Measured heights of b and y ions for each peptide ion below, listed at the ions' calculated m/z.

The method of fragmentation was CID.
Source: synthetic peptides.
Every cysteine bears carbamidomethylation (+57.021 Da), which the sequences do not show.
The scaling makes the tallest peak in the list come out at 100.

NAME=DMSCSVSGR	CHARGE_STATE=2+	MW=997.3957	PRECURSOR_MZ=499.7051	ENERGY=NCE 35
m/e,I(rel) %,ion
175.119,17,y1
232.140,14,y2
247.075,54,b2
253.140,1,y5++
319.172,100,y3
333.155,10,y6++
334.107,24,b3
376.671,14,y7++
418.241,41,y4
442.192,16,y8++
494.137,13,b4
505.273,29,y5
581.169,10,b5
665.304,16,y6
680.238,38,b6
752.336,52,y7
767.270,8,b7
824.291,5,b8
//

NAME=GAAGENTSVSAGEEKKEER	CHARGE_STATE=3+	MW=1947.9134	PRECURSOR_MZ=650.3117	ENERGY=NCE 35
m/e,I(rel) %,ion
200.103,1,b3
257.124,2,b4
304.162,3,y2
345.201,1,y5++
386.167,3,b5
502.754,2,y8++
538.273,2,y9++
581.789,10,y10++
631.323,14,y11++
674.839,22,y12++
725.363,24,y13++
782.384,66,y14++
823.387,7,b17++
846.905,32,y15++
875.416,100,y16++
887.908,2,b18++
910.935,59,y17++
//

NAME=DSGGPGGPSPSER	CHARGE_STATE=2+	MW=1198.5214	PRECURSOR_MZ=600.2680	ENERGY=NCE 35
m/e,I(rel) %,ion
175.119,2,y1
304.162,2,y2
317.109,9,b4
391.194,3,y3
414.162,2,b5
442.217,100,y9++
471.183,42,b6
488.246,35,y4
499.239,35,y11++
528.205,32,b7
542.755,10,y12++
575.278,4,y5
625.258,1,b8
672.331,81,y6
712.290,13,b9
729.353,36,y7
786.374,9,y8
883.427,30,y9
896.374,2,b11
940.448,2,y10
997.470,2,y11
1025.417,5,b12
//

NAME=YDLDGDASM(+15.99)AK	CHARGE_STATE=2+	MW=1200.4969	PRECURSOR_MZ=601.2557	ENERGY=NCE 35
m/e,I(rel) %,ion
218.150,3,y2
279.098,53,b2
365.185,7,y3
392.182,17,b3
452.217,25,y4
462.211,31,y9++
507.209,43,b4
519.724,2,y10++
523.254,32,y5
564.230,6,b5
638.281,14,y6
679.257,16,b6
695.303,98,y7
750.294,9,b7
810.330,100,y8
837.326,3,b8
923.414,98,y9
984.362,3,b9
1038.441,13,y10
1055.399,4,b10
//

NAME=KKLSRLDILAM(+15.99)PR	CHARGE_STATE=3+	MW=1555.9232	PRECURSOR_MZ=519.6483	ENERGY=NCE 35
m/e,I(rel) %,ion
257.197,1,b2
421.266,16,b7++
477.808,5,b8++
490.244,6,y4
534.350,4,b9++
594.332,8,y10++
603.328,4,y5
643.387,3,b11++
650.874,37,y11++
714.921,100,y12++
716.412,26,y6
//

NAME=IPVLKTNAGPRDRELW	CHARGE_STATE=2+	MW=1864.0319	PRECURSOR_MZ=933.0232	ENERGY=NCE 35
m/e,I(rel) %,ion
310.213,11,b3
423.297,9,b4
514.767,9,y8++
550.286,3,y9++
551.392,6,b5
603.325,91,y4
607.307,9,y10++
652.439,9,b6
657.831,6,y11++
709.915,29,b13++
718.352,26,y5
721.879,9,y12++
766.482,20,b7
774.436,57,b14++
778.421,14,y13++
827.955,11,y14++
830.978,43,b15++
837.519,20,b8
874.453,9,y6
876.481,31,y15++
894.541,34,b9
971.506,6,y7
1028.527,9,y8
1099.564,9,y9
1147.695,20,b11
1213.607,6,y10
1262.722,100,b12
1314.655,9,y11
//

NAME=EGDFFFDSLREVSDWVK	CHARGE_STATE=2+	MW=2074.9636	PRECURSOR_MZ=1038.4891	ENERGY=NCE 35
m/e,I(rel) %,ion
432.261,37,y3
449.167,1,b4
547.287,5,y4
596.235,3,b5
609.828,5,y10++
634.320,9,y5
667.341,1,y11++
672.299,3,b11++
721.833,4,b12++
733.388,6,y6
740.875,3,y12++
743.304,3,b6
765.349,1,b13++
814.409,8,y13++
822.862,6,b14++
858.330,9,b7
862.430,5,y7
887.944,100,y14++
915.902,6,b15++
945.362,10,b8
965.436,5,b16++
973.968,36,y16++
1018.532,6,y8
1131.616,4,y9
1214.548,4,b10
1218.648,37,y10
1333.675,9,y11
1343.590,14,b11
1442.659,15,b12
1480.743,8,y12
1529.691,6,b13
1627.812,18,y13
1644.718,49,b14
1830.797,8,b15
1929.865,8,b16
//

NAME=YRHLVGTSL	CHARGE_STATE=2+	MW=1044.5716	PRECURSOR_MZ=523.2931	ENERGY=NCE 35
m/e,I(rel) %,ion
219.134,23,y2
320.182,18,y3
335.195,5,b5++
363.711,5,y7++
377.203,9,y4
414.230,36,b7++
457.231,43,b3
457.746,30,b8++
476.271,23,y5
570.315,36,b4
589.356,5,y6
669.383,100,b5
726.405,30,b6
827.452,23,b7
914.484,2,b8
//

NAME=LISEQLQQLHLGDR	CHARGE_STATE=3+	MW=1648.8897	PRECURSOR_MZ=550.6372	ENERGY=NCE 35
m/e,I(rel) %,ion
227.175,5,b2
419.730,2,y7++
483.759,3,y8++
540.301,3,y9++
595.830,2,b10++
604.331,5,y10++
668.852,5,y11++
712.368,100,y12++
768.910,3,y13++
//

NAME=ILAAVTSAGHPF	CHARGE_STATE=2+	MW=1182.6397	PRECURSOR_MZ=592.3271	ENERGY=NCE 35
m/e,I(rel) %,ion
227.175,22,b2
263.139,27,y2
298.213,15,b3
369.250,18,b4
400.198,11,y3
408.206,2,y8++
443.725,3,y9++
457.219,54,y4
461.261,5,b10++
468.318,47,b5
479.243,11,y10++
509.788,29,b11++
528.257,38,y5
535.785,12,y11++
569.366,34,b6
615.289,44,y6
656.398,12,b7
716.336,100,y7
727.435,30,b8
784.456,10,b9
815.405,40,y8
886.442,25,y9
921.515,41,b10
957.479,76,y10
1018.568,5,b11
1070.563,4,y11
//

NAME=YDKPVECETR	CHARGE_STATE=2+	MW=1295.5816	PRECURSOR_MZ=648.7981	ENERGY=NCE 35
m/e,I(rel) %,ion
276.167,8,y2
407.193,3,b3
445.705,4,y7++
509.753,48,y8++
565.240,8,y4
567.266,4,y9++
603.314,2,b5
694.282,7,y5
732.356,3,b6
793.351,4,y6
890.404,100,y7
892.387,2,b7
1018.499,2,y8
1021.430,7,b8
//